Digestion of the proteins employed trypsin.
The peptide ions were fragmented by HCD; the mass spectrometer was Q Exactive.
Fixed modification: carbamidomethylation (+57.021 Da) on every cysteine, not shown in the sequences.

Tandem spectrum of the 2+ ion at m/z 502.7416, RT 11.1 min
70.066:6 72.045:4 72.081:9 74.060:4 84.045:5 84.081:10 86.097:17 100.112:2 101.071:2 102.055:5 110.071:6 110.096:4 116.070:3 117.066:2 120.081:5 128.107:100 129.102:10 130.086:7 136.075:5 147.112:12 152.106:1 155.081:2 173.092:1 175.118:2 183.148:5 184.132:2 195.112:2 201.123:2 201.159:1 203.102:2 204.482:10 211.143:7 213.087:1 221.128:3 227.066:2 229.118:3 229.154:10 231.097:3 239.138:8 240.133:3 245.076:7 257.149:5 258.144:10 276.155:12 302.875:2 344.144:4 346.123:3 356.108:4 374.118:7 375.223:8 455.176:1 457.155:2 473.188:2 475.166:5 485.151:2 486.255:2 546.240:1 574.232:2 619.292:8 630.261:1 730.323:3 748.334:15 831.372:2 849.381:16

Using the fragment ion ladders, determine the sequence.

Precursor at m/z 502.7416 and 2+, hence neutral mass 1003.469 Da.

With water plus a proton (19.018) as the starting point, the y ladder from the C-terminus reads:
y1 147.112: +128.094 = K
y2 276.155: +129.043 = E
y3 375.223: +99.068 = V
y5 619.292: +244.069 = a gap (could be D + E, or M(+15.99) + P, in either order)
y6 748.334: +129.042 = E
y7 849.381: +101.047 = T
Gap from the last y ion to MH+: 155.09 = L/I with the terminal +42.01

We read the b series from the N-terminus, starting from a proton (1.007):
b2 257.149: +256.142 = a gap (could be K + Q, in either order)
b(n) 630.261: +373.112 = a gap that this step does not resolve
From the final b ion to the full peptide (MH+, water subtracted): 356.20 = a gap that this step does not resolve

Partial sequence: [+42.0106]-LTE{244.069}VEK. Each L may be isoleucine.

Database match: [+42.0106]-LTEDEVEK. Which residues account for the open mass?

244.069: DE, 244.070 by calculation
Its calculated mass is 1003.471 Da, and the precursor gives 1003.469.

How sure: fairly confident
Annotation:
y1: 147.11
y2: 276.16
y3: 375.22
y5: 619.29
y6: 748.33
y7: 849.38
b2: 257.15
b5: 630.26
y1-H2O: 129.10
y1-NH3: 130.09
y2-H2O: 258.14
y4-H2O: 486.26
y6-H2O: 730.32
y7-H2O: 831.37
b2-H2O: 239.14
a1: 128.11
a2: 229.15
internal-EV-CO: 201.12
internal-TE-CO: 203.10
internal-TE-H2O: 213.09
internal-ED-H2O: 227.07
internal-EV: 229.12
internal-TE: 231.10
internal-ED: 245.08
internal-DEV: 344.14
internal-TED: 346.12
internal-EDE-H2O: 356.11
internal-EDE: 374.12
internal-EDEV: 473.19
internal-TEDE: 475.17
imm(V): 72.08
imm(T): 74.06
imm(E-H2O): 84.05
imm(K-NH3): 84.08
imm(L/I): 86.10
imm(E): 102.06